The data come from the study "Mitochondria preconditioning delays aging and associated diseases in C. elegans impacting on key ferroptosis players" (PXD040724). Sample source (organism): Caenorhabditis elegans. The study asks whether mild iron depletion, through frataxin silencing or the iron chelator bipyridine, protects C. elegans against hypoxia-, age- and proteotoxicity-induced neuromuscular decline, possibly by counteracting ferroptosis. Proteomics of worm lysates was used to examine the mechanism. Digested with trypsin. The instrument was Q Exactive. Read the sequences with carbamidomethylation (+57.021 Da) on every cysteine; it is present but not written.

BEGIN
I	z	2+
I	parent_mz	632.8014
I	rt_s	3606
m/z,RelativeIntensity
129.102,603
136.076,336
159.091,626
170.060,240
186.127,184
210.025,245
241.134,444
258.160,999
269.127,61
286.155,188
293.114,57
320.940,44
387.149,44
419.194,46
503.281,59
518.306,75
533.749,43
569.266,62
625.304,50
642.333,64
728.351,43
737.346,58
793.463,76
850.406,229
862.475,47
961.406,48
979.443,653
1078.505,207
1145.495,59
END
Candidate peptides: {"WVEARPDTQY": 0.90}
Calculated monoisotopic mass: 1263.5884 Da
Mass error: -0.1 ppm
Intensity explained: 59%
Backbone bonds with an ion: 4 of 9
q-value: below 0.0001
Neutral mass: 1263.588 Da
Stretches of unproven order: A4-R5, P6-Y10
Interpreted peaks: 258.16 -> a2 | 979.44 -> y8 | 159.09 -> Imm-W | 136.08 -> Imm-Y | 850.41 -> y7 | 1078.51 -> y9 | 286.16 -> b2 | 642.33 -> b5 | 293.11 -> y2-NH3 | 625.30 -> b5-NH3 | 419.19 -> b7-NH3 2+ | 533.75 -> b9-NH3 2+